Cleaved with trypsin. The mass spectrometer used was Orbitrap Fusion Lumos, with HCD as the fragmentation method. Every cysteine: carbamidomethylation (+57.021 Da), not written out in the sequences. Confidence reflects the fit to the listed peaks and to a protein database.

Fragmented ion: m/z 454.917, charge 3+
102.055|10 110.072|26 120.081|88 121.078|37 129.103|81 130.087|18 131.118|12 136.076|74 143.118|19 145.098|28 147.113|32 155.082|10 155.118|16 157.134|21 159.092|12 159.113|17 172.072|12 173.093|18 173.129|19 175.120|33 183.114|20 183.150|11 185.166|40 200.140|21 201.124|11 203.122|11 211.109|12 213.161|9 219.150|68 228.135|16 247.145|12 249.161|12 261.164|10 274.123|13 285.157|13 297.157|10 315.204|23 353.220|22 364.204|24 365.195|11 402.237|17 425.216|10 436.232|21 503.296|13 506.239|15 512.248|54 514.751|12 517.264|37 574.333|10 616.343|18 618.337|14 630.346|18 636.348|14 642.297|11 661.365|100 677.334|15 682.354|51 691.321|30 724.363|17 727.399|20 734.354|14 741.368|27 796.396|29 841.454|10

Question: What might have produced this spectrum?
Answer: INHAISPLDSPAK, probability 0.99

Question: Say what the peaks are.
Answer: 129.10 [y1-H2O], 517.26 [y5], 147.11 [y1], 110.07 [immonium H], 364.20 [y7++], 315.20 [y3], 200.14 [a2], 436.23 [b4], 727.40 [y7], 630.35 [y6], 130.09 [y1-NH3], 402.24 [y4], 228.14 [b2], 618.34 [b6-H2O], 636.35 [b6], 211.11 [b2-NH3], 201.12 [y2-NH3], 365.20 [b3]

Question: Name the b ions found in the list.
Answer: b2, b3, b4 and b6.

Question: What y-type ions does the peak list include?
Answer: y1, y3, y4, y5, y6 and y7.

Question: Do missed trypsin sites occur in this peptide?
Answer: There are none.

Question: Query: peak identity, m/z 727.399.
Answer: m/z 727.399 represents y7, namely the last 7 residues (PLDSPAK), charge 1+.